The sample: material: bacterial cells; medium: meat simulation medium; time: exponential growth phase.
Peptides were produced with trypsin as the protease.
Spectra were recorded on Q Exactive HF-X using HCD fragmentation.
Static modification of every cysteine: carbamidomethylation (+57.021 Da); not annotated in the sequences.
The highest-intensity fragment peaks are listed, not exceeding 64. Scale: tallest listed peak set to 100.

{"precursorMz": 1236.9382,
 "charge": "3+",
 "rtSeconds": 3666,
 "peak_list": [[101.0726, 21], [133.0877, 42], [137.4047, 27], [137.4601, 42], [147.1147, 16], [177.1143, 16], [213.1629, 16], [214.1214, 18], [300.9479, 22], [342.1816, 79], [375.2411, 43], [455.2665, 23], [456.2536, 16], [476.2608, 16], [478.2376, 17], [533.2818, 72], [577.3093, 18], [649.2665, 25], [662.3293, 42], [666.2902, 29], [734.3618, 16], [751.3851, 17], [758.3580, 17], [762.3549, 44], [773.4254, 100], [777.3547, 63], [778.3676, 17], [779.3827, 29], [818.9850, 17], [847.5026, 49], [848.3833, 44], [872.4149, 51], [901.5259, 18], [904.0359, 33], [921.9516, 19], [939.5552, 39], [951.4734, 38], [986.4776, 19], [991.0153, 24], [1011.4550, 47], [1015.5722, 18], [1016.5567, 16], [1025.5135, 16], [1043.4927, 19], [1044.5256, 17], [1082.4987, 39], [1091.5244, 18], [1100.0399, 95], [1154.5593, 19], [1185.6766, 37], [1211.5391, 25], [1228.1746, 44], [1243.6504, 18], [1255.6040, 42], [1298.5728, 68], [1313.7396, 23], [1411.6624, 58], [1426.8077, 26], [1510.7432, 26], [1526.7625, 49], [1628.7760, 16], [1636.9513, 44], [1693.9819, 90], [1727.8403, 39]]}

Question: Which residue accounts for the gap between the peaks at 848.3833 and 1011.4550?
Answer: The distance between the peaks is 163.0717, which fits the residue mass of tyrosine (Y), 163.0633.

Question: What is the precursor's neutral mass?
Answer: 3707.793 Da, which is the difference m/z − 1.00728 multiplied by 3.

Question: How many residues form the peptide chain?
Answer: Number of residues: 34.

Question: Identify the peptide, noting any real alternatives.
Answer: VLMSAVANAEHNYDLDVENLVISEAYAN(deam)EGPTMK (almost certain)

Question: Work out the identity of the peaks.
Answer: {"y1": 147.1147, "b2": 213.1629, "int(VENL)": 456.2536, "y4": 476.2608, "y5": 533.2818, "y6": 662.3293, "b14(2+)": 758.3580, "y7": 777.3547, "y8": 848.3833, "b16(2+)": 872.4149, "b17(2+)": 921.9516, "b18(2+)": 986.4776, "y9": 1011.4550, "b19(2+)": 1043.4927, "y10": 1082.4987, "b20-NH3(2+)": 1091.5244, "b20(2+)": 1100.0399, "y11": 1211.5391, "y12": 1298.5728, "y13": 1411.6624, "y14": 1510.7432, "b15": 1628.7760}

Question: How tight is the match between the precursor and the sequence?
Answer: Theoretical m/z = 1236.9184, thus error = +16.0 ppm.

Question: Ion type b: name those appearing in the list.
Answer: b2, b14, b15, b16, b17, b18, b19 and b20.

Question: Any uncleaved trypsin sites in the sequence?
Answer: No site was missed.

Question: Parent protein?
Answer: Large ribosomal subunit protein uL22 (rplV, A0A2R7ZTU6, Carnobacterium divergens), residues 55 to 88 (shared; other genes: 1).